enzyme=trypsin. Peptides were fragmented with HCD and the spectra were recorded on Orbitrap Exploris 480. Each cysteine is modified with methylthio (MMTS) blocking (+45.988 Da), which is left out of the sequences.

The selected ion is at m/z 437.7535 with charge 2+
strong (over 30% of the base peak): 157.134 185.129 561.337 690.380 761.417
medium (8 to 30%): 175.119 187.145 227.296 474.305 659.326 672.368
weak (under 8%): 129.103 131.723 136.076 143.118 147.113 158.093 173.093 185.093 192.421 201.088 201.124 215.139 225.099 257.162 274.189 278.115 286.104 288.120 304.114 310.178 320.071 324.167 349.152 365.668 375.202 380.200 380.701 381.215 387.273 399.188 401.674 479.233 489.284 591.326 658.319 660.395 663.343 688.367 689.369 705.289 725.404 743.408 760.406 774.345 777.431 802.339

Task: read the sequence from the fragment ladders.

Precursor m/z = 437.7535, charge = 2+, neutral mass = 873.492 Da.

Beginning at water plus a proton (19.018), read the y ions from the C-terminus:
y1 175.119: +156.101 = R
y2 274.189: +99.070 = V
y3 387.273: +113.084 = L/I
y4 474.305: +87.032 = S
y5 561.337: +87.032 = S
y6 690.380: +129.043 = E
y7 761.417: +71.037 = A
Remaining mass between the last y ion and MH+: 113.08 = L/I

The match is the peptide IAESSLVR. Its calculated mass is 873.492 Da. The ladders do not distinguish L from I.

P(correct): 99%
Assignments:
157.13 → a2
158.09 → y1-NH3
173.09 → internal AE-CO
175.12 → y1
185.13 → b2
201.09 → internal AE
201.12 → internal SL
257.16 → y2-NH3
274.19 → y2
286.10 → internal ESS-H2O
288.12 → internal AES
304.11 → internal ESS
381.22 → y7²⁺
387.27 → y3
474.31 → y4
561.34 → y5
672.37 → y6-H2O
690.38 → y6
743.41 → y7-H2O
761.42 → y7